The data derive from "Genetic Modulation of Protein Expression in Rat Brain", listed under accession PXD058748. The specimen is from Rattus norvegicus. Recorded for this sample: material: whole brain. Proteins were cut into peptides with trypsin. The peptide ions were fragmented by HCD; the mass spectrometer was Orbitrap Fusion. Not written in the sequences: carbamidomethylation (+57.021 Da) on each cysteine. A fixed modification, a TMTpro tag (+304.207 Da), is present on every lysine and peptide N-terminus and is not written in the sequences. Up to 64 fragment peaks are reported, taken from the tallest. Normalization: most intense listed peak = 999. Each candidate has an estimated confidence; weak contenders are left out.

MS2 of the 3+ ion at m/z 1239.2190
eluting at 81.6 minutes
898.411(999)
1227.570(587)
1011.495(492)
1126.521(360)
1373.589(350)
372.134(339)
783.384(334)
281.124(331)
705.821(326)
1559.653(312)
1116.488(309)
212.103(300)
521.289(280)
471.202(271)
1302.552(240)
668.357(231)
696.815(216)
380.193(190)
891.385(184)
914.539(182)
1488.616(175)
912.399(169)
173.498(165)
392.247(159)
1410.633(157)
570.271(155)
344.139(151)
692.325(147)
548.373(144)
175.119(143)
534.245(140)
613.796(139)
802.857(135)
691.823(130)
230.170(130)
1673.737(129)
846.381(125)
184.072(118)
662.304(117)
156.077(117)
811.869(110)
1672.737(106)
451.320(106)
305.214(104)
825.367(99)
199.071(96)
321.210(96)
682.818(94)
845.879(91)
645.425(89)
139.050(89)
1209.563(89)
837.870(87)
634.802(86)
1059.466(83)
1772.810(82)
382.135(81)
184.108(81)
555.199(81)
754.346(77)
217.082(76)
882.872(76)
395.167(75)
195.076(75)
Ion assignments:
- y1, 175.119
- y4, 534.245
- y5, 662.304
- y6, 825.367
- y7, 912.399
- y8, 1059.466
- y9, 1116.488
- y11, 1302.552
- y12, 1373.589
- y13, 1488.616
- y14, 1559.653
- y15, 1672.737
- b1, 392.247
- b2, 521.289
- b3, 668.357
- b4, 783.384
- b5, 898.411
- b6, 1011.495
- b7, 1126.521
- b8-CH4SO, 1209.563
- b10-CH4SO, 1410.633
- internal-NP-CO, 184.108
- internal-NP, 212.103
- internal-PNC, 372.134
- internal-PNCV, 471.202
- internal-PNCVV, 570.271
- cleaved tag, 305.214
- y15 13C, 1673.737
Candidate sequences:
1) SEFDDIDM[+15.9949]SNPNCVVIADAGEGFSYQNMNR [very high]
Theoretical neutral mass: 3714.6197 Da
Matched intensity: 57%
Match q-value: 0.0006
Order not shown by the fragments: M8-V15, G20-E21, N27-N29